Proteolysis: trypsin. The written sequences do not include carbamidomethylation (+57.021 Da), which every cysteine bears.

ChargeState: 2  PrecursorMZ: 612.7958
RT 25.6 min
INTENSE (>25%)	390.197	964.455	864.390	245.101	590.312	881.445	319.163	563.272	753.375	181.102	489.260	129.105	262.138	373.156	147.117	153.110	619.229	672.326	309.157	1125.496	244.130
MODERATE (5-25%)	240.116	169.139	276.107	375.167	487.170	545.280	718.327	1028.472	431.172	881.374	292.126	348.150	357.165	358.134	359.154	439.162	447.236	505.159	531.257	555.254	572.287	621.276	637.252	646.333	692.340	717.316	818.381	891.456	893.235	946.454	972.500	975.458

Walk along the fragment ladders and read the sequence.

Precursor: m/z 612.7958; charge: 2+; neutral mass: 1223.577 Da.

y series, read from the C-terminus, starting from water plus a proton (19.018):
y2 262.138: +243.120 = a gap that could be D + K, or G + W, or R + S
y3 319.163: +57.025 = G
y4 390.197: +71.034 = A
y5 489.260: +99.063 = V
y6 590.312: +101.052 = T
y7 753.375: +163.063 = Y
y8 881.445: +128.070 = Q
y9 1028.472: +147.027 = M(+15.99)
Going from the last y ion to the whole peptide (MH+): 196.11 = a gap that could be P + V

These steps get as far as (196.11 Da)M(+15.99)QYTVAG(243.120 Da), leaving the gaps open.

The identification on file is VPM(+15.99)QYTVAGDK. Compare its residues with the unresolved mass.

196.11: VP, 196.121 by calculation
243.120: DK, 243.122 by calculation
Calculated mass 1223.586 Da; observed 1223.577 Da.

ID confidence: firm, 99%
Fragment annotation: y4 = 390.20; y6 = 590.31; y8 = 881.45; y3 = 319.16; y10²⁺ = 563.27; y7 = 753.38; y5 = 489.26; y2 = 262.14; int PM(+15.99)Q = 373.16; y2-H2O = 244.13; b6-H2O = 718.33; y9 = 1028.47; int M(+15.99)QY = 439.16; b7-NH3 = 818.38